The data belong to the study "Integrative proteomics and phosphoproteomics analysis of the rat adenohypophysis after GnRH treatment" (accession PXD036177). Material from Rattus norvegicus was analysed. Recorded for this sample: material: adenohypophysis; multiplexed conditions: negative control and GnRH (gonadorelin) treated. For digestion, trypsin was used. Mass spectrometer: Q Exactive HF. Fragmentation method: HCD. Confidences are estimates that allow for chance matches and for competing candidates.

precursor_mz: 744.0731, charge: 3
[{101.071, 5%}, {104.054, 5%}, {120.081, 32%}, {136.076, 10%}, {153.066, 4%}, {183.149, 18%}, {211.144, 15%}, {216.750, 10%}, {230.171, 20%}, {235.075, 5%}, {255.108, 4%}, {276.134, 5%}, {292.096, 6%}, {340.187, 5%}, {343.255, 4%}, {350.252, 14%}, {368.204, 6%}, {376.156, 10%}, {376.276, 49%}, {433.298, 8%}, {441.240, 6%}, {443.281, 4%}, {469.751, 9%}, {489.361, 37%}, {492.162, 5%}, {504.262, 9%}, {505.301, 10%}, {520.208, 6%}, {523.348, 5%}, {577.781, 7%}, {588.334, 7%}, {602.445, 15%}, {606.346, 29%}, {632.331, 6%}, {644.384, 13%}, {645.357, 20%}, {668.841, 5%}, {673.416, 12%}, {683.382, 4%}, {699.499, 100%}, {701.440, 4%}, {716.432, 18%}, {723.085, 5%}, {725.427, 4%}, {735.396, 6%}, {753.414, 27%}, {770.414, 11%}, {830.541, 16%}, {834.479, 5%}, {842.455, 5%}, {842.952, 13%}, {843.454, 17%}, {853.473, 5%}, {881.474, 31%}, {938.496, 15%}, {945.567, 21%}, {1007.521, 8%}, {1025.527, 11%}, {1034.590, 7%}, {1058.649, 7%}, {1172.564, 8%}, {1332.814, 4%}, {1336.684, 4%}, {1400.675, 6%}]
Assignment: (+229.16)-GAFTFQGSM(+15.99)IDMPLLK(+229.16) - high
Modified residues: a TMT 6/10/11-plex tag on the N-terminus, oxidation on M9 and a TMT 6/10/11-plex tag on K16
Molecular formula: C96[13C]8H166N20[15N]2O27S2
Calculated mass: 2229.1943 Da
Precursor mass error: +1.4 ppm
Share of listed intensity explained: 67%
Cleavages seen: 13 of 15
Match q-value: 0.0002
Protein's organism: Rattus norvegicus
Precursor neutral mass: 2229.197 Da
Explained peaks: 101.071 = Q immonium | 104.054 = M immonium | 120.081 = F immonium | 183.149 = internal-PL-CO | 211.144 = internal-PL | 230.171 = whole tag | 235.075 = internal-SM(+15.99) | 276.134 = internal-FQ | 292.096 = internal-GSM(+15.99) | 350.252 = y4++ | 376.156 = internal-M(+15.99)ID | 376.276 = y1+ | 489.361 = y2+ | 505.301 = b3+ | 588.334 = b4-H2O+ | 602.445 = y3+ | 606.346 = b4+ | 699.499 = y4+ | 753.414 = b5+ | 830.541 = y5+ | 853.473 = a6+ | 881.474 = b6+ | 938.496 = b7+ | 945.567 = y6+ | 1007.521 = b8-H2O+ | 1025.527 = b8+ | 1058.649 = y7+ | 1172.564 = b9+ | 1336.684 = b11-CH4SO+ | 1400.675 = b11+